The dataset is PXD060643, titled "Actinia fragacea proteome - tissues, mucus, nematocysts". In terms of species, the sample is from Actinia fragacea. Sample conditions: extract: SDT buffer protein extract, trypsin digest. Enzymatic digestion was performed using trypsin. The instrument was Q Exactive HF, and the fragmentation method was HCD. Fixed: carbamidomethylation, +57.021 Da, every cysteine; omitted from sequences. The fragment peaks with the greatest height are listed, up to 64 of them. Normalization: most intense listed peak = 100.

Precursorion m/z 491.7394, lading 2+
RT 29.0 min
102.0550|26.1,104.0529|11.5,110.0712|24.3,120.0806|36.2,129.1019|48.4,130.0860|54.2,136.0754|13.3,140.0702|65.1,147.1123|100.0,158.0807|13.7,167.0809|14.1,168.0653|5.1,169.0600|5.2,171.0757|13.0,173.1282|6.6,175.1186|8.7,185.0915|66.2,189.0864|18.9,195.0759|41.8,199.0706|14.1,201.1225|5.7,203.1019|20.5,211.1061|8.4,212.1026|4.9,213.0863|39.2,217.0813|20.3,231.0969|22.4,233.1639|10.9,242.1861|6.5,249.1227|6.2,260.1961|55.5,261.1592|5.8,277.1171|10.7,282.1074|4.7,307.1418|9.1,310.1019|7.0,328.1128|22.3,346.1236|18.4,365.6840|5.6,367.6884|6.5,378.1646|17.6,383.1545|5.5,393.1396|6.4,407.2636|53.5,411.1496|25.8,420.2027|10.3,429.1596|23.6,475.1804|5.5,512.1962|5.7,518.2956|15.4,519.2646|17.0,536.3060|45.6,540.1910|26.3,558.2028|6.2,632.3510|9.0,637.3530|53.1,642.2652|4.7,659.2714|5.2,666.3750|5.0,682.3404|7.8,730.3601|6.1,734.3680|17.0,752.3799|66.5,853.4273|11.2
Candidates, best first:
* ETDTEFLK (confidence 99%)
PTMs: none
Elemental formula: C43H67N9O17
Intensity explained: 64%
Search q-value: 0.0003
Protein: Uncharacterized protein LOC116288480 isoform X1 (LOC116288480, A0A6P8H6L8)
Position in protein: 111-118
Measured neutral mass: 981.464 Da
Ion assignments:
102.0550  a1
120.0806  imm F
129.1019  y1-H2O
130.0860  y1-NH3
147.1123  y1
189.0864  int. TD-CO
199.0706  int. TD-H2O
203.1019  a2
213.0863  b2-H2O
217.0813  int. TD
231.0969  b2
233.1639  int. FL-CO
242.1861  y2-H2O
249.1227  int. EF-CO
260.1961  y2
261.1592  int. FL
277.1171  int. EF
328.1128  b3-H2O
346.1236  b3
367.6884  y6-H2O(2+)
378.1646  int. TEF
407.2636  y3
429.1596  b4-H2O
518.2956  y4-H2O
536.3060  y4
558.2028  b5-H2O
637.3530  y5
734.3680  y6-H2O
752.3799  y6
853.4273  y7